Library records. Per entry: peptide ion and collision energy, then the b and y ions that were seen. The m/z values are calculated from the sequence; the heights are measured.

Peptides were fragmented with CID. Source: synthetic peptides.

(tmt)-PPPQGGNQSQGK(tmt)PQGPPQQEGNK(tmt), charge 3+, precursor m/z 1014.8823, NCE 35
(327.223,1)(b1+) (376.276,7)(y1+) (490.319,3)(y2+)
(547.340,21)(y3+) (563.806,12)(y8++) (592.317,7)(y9++)
(649.387,5)(b4+) (676.383,7)(y4+) (704.873,21)(y11++)
(706.409,6)(b5+) (763.430,5)(b6+) (804.441,41)(y5+)
(817.954,89)(b12++) (866.481,2)(b13++) (877.473,6)(b7+)
(883.502,7)(y12++) (912.012,19)(y13++) (930.510,56)(b14++)
(932.500,7)(y6+) (959.021,59)(b15++) (976.042,9)(y14++)
(1005.531,8)(b8+) (1029.553,10)(y7+) (1056.073,1)(b17++)
(1083.587,2)(y16++) (1092.564,5)(b9+) (1120.103,13)(b18++)
(1126.605,40)(y8+) (1140.609,4)(y17++) (1169.119,9)(y18++)
(1183.627,41)(y9+) (1197.630,12)(y19++) (1220.622,17)(b10+)
(1248.653,34)(b20++) (1277.644,11)(b11+) (1310.186,22)(y21++)
(1311.685,7)(y10+) (1334.186,25)(b22++) (1358.712,69)(y22++)
(1408.738,100)(y11+) (1634.901,34)(b12+) (1823.018,2)(y13+)
(1917.034,4)(b15+)

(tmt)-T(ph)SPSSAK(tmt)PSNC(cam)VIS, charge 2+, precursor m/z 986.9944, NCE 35
(411.184,10)(b1+) (498.216,6)(b2+) (595.269,3)(b3+)
(599.318,2)(b7++) (602.831,2)(y9++) (682.301,2)(b4+)
(689.864,1)(y11++) (691.360,2)(b9++) (738.390,2)(y12++)
(748.382,8)(b10++) (769.333,4)(b5+) (776.361,22)(y7+)
(828.397,24)(b11++) (840.370,4)(b6+) (877.931,24)(b12++)
(934.473,100)(b13++) (1133.619,8)(y8+) (1197.628,28)(b7+)
(1204.656,5)(y9+) (1291.688,3)(y10+) (1378.720,5)(y11+)
(1475.773,16)(y12+) (1562.805,23)(y13+)

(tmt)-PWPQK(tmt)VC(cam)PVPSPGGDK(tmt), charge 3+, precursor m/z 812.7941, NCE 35
(327.223,3)(b1+) (351.703,6)(y5++) (376.276,34)(y1+)
(443.745,2)(y7++) (491.303,3)(y2+) (493.279,2)(y8++)
(513.302,13)(b2+) (548.324,16)(y3+) (597.874,24)(b6++)
(605.346,4)(y4+) (610.355,2)(b3+) (621.821,2)(y10++)
(671.355,3)(y11++) (677.889,63)(b7++) (702.398,28)(y5+)
(726.415,15)(b8++) (738.414,5)(b4+) (775.950,100)(b9++)
(789.430,11)(y6+) (849.984,1)(y12++) (867.992,25)(b11++)
(886.483,84)(y7+) (945.029,2)(b13++) (962.540,30)(y14++)
(973.540,1)(b14++) (985.552,3)(y8+) (1031.053,36)(b15++)
(1055.580,2)(y15++) (1082.604,19)(y9+) (1095.672,4)(b5+)
(1194.740,4)(b6+) (1242.635,6)(y10+) (1341.703,2)(y11+)
(1354.771,3)(b7+) (1550.892,6)(b9+)

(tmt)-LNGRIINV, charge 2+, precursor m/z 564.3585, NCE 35
(232.129,2)(y2+) (335.714,6)(b4++) (343.254,4)(b1+)
(345.213,2)(y3+) (392.256,4)(b5++) (448.798,9)(b6++)
(457.297,7)(b2+) (458.297,2)(y4+) (505.819,17)(b7++)
(514.319,100)(b3+) (671.420,2)(y6+) (785.463,7)(y7+)
(896.588,1)(b6+)

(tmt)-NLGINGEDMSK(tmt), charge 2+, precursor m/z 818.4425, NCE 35
(344.213,30)(b1+) (376.276,18)(y1+) (457.297,24)(b2+)
(463.308,15)(y2+) (514.319,41)(b3+) (594.348,100)(y3+)
(627.403,32)(b4+) (646.840,2)(y10++) (709.375,27)(y4+)
(741.446,27)(b5+) (798.467,6)(b6+) (838.418,5)(y5+)
(895.439,30)(y6+) (927.510,19)(b7+) (1009.482,50)(y7+)
(1042.537,98)(b8+) (1122.566,13)(y8+) (1173.577,11)(b9+)
(1179.588,48)(y9+) (1260.609,9)(b10+) (1292.672,20)(y10+)

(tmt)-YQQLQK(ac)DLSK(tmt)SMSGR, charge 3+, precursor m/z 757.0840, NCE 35
(232.140,1)(y2+) (319.172,3)(y3+) (393.234,8)(b1+)
(447.755,7)(y6++) (450.213,3)(y4+) (491.271,7)(y7++)
(521.292,11)(b2+) (530.803,11)(b6++) (537.245,7)(y5+)
(547.813,100)(y8++) (588.317,3)(b7++) (605.327,11)(y9++)
(644.859,6)(b8++) (649.351,19)(b3+) (688.375,7)(b9++)
(690.379,10)(y10++) (762.435,9)(b4+) (810.951,11)(y12++)
(867.004,15)(b10++) (874.980,15)(y13++) (890.493,22)(b5+)
(894.503,7)(y6+) (910.520,11)(b11++) (939.009,15)(y14++)
(976.040,9)(b12++) (981.535,8)(y7+) (1019.556,18)(b13++)
(1048.067,37)(b14++) (1060.599,8)(b6+) (1094.619,8)(y8+)
(1175.626,37)(b7+) (1209.646,4)(y9+) (1288.710,2)(b8+)
(1375.742,1)(b9+) (1379.751,2)(y10+) (1507.810,1)(y11+)

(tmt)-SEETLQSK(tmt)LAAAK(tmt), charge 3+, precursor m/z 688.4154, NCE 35
(317.202,8)(b1+) (376.276,35)(y1+) (446.245,22)(b2+)
(447.313,40)(y2+) (518.350,52)(y3+) (530.368,18)(y6++)
(573.884,52)(y7++) (575.287,27)(b3+) (589.387,70)(y4+)
(637.913,25)(y8++) (676.335,18)(b4+) (681.387,35)(b8++)
(694.456,8)(y9++) (702.471,35)(y5+) (737.930,100)(b9++)
(744.979,55)(y10++) (773.448,67)(b10++) (789.419,18)(b5+)
(808.967,38)(b11++) (809.501,80)(y11++) (844.485,43)(b12++)
(874.022,25)(y12++) (917.478,8)(b6+) (1004.510,5)(b7+)
(1146.761,5)(y7+)

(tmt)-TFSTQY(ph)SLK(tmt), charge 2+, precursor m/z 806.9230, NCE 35
(331.218,39)(b1+) (376.276,75)(y1+) (474.244,2)(y5++)
(478.286,100)(b2+) (489.360,21)(y2+) (524.768,2)(y6++)
(565.318,46)(b3+) (576.392,37)(y3+) (641.818,4)(y8++)
(666.366,21)(b4+) (794.425,12)(b5+) (819.422,22)(y4+)
(947.480,1)(y5+) (1037.454,21)(b6+) (1048.528,58)(y6+)
(1124.486,7)(b7+) (1135.560,74)(y7+) (1237.570,35)(b8+)
(1282.628,38)(y8+)

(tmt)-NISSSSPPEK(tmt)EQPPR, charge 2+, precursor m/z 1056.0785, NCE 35
(344.213,14)(b1+) (369.224,13)(y3+) (457.297,14)(b2+)
(497.283,19)(y4+) (544.329,14)(b3+) (556.817,3)(y7++)
(605.343,1)(y8++) (626.326,5)(y5+) (631.361,11)(b4+)
(653.869,16)(y9++) (697.385,4)(y10++) (718.393,22)(b5+)
(740.901,6)(y11++) (743.419,3)(b10++) (784.418,7)(y12++)
(805.425,77)(b6+) (807.941,3)(b11++) (827.934,9)(y13++)
(871.970,18)(b12++) (884.476,11)(y14++) (902.478,2)(b7+)
(920.496,5)(b13++) (969.023,6)(b14++) (983.584,34)(y6+)
(999.531,2)(b8+) (1112.626,2)(y7+) (1128.573,22)(b9+)
(1209.679,14)(y8+) (1306.732,100)(y9+) (1393.764,22)(y10+)
(1480.796,14)(y11+) (1485.831,7)(b10+) (1567.828,16)(y12+)
(1614.874,28)(b11+) (1654.860,37)(y13+) (1742.932,31)(b12+)
(1767.944,6)(y14+) (1839.985,1)(b13+) (1937.038,5)(b14+)